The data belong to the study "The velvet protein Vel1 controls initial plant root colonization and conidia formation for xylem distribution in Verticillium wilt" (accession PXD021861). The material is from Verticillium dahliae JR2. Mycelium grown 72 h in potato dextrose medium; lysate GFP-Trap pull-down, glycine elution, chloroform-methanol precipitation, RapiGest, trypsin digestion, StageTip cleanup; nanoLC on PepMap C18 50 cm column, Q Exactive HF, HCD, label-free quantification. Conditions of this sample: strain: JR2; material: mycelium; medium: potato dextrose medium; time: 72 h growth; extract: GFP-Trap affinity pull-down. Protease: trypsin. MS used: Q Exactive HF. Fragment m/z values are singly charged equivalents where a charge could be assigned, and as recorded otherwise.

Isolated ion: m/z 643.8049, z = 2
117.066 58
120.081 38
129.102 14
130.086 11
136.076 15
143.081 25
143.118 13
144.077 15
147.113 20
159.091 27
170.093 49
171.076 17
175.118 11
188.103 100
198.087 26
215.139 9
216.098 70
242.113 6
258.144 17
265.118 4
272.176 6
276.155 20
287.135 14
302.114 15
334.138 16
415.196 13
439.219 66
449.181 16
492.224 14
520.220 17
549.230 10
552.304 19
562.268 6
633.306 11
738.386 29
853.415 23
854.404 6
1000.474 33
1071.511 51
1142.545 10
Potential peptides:
* [Carbamidomethyl]-SAAFDWIYEK, 85%
Elemental formula: C61H83N13O18
Explained intensity: 84%
Cleavages seen: 9 of 9
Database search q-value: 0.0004
Fragment ions:
117.066 58 a1
120.081 38 immonium F
129.102 14 y1-H2O
130.086 11 y1-NH3
136.076 15 immonium Y
143.081 25 AA internal
143.118 13 ?
144.077 15 ?
147.113 20 y1
159.091 27 immonium W
170.093 49 ?
171.076 17 ?
175.118 11 ?
188.103 100 a2
198.087 26 b2-H2O
215.139 9 ?
216.098 70 b2
242.113 6 ?
258.144 17 y2-H2O
265.118 4 ?
272.176 6 ?
276.155 20 y2
287.135 14 b3
302.114 15 DW internal
334.138 16 AFD internal
415.196 13 DWI internal
439.219 66 y3
449.181 16 FDW internal
492.224 14 y7-NH3²⁺
520.220 17 AFDW internal
549.230 10 b5
552.304 19 y4
562.268 6 FDWI internal
633.306 11 ?
738.386 29 y5
853.415 23 y6
854.404 6 ?
1000.474 33 y7
1071.511 51 y8
1142.545 10 y9